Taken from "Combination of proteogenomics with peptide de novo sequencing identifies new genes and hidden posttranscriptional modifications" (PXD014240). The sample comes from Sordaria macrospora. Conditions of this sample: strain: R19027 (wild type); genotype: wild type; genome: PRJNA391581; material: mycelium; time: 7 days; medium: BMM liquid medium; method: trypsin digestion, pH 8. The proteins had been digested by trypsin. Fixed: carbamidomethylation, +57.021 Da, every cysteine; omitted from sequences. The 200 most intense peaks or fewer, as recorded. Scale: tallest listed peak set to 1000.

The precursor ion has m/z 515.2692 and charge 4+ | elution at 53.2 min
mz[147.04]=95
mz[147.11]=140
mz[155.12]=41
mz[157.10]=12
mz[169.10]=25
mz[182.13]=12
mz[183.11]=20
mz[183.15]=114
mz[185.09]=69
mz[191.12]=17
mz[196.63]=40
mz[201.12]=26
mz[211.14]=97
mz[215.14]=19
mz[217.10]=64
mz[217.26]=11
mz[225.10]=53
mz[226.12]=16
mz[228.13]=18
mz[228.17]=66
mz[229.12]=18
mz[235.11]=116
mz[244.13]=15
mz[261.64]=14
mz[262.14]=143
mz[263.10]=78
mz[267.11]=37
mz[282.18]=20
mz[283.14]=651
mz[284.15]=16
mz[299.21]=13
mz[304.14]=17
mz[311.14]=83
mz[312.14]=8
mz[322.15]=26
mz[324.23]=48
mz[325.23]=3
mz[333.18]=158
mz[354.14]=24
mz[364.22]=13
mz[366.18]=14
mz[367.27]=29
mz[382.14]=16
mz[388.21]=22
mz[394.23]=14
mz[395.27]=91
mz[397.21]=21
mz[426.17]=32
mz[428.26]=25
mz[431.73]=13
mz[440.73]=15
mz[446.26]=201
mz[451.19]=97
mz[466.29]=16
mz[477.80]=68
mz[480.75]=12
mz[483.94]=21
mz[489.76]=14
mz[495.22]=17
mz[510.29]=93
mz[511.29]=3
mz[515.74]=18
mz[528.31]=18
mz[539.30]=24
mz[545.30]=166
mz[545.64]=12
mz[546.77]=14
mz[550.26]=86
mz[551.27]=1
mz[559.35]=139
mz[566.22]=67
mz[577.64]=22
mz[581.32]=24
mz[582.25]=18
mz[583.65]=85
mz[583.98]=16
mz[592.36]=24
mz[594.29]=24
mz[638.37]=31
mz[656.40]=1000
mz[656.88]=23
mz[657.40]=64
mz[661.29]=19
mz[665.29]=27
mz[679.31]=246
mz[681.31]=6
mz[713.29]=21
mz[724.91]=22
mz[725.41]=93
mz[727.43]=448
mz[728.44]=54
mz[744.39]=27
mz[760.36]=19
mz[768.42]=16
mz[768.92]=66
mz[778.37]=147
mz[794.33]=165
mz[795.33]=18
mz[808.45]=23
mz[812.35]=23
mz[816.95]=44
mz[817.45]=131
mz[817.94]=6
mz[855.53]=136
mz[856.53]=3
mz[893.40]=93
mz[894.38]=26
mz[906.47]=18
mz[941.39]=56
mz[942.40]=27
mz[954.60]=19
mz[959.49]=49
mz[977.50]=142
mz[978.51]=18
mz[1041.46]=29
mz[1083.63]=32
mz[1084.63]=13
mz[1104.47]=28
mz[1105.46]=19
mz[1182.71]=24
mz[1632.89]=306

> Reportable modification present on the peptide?
None.

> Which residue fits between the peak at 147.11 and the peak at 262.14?
The gap is 115.03, which matches aspartate (D), residue mass 115.03.

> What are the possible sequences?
{"YFDPSHEVEVKAPLLADK": 0.99}

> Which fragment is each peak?
147.11 y1
157.10 int PS-CO
169.10 int AP
183.15 int PL-CO
185.09 int PS
201.12 int EV-CO
211.14 int PL
225.10 int SH
228.17 int VK
229.12 int EV
235.11 int FD-CO
244.13 y2-H2O
262.14 y2
263.10 int FD
267.11 int HE
282.18 int APL
283.14 a2
284.15 a2 13C
299.21 int VKA
311.14 b2
312.14 b2 13C
324.23 int PLL
325.23 int PLL 13C
333.18 y3
354.14 int SHE
364.22 y7^2+
366.18 int HEV
395.27 int APLL
426.17 b3
428.26 y8^2+
446.26 y4
451.19 int PSHE
477.80 y9^2+
495.22 int HEVE
510.29 int PLLAD
511.29 int PLLAD 13C
550.26 int PSHEV
551.27 int PSHEV 13C
559.35 y5
656.40 y6
657.40 y6 13C
679.31 int PSHEVE
724.91 y13^2+
727.43 y7
728.44 y7 13C
768.42 y14^2+
816.95 y15^2+
855.53 y8
856.53 y8 13C
954.60 y9
1083.63 y10
1084.63 y10 13C
1104.47 b9
1182.71 y11
1632.89 y15